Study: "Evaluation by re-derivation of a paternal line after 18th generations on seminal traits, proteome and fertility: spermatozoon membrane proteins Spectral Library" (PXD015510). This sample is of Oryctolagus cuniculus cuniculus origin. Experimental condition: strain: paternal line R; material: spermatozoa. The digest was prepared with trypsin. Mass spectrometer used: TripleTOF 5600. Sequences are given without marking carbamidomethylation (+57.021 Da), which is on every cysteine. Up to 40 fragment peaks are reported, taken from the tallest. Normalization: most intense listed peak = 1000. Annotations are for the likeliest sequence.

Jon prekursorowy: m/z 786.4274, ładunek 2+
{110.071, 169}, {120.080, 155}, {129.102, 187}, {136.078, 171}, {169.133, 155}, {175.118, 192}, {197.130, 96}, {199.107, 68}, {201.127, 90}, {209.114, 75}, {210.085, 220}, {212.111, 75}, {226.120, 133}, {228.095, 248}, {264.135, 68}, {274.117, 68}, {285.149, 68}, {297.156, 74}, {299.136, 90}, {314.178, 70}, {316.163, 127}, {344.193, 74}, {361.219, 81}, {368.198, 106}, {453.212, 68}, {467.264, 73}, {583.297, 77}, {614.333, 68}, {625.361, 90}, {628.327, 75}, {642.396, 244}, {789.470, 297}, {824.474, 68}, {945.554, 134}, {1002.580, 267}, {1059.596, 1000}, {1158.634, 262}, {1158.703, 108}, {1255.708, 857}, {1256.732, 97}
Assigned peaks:
- 175.118: y1
- 361.219: y3
- 642.396: y6
- 789.470: y7
- 945.554: y9
- 1002.580: y10
- 1059.596: y11
- 1255.708: y13
- 344.193: y3-NH3
- 625.361: y6-NH3
- 228.095: b3-H2O
- 299.136: b4-H2O
- 169.133: internal PV-CO
- 197.130: internal PV
- 467.264: internal PVGGGV
- 120.080: F immonium
ID: GSTAPVGGGVFPAISVR - 99%
Modifications: none; Elemental formula: C70H114N20O21; Calculated monoisotopic mass: 1570.8467 Da; Precursor error: -4.1 ppm; Cleavages seen: 8 of 16; Precursor neutral mass: 1570.840 Da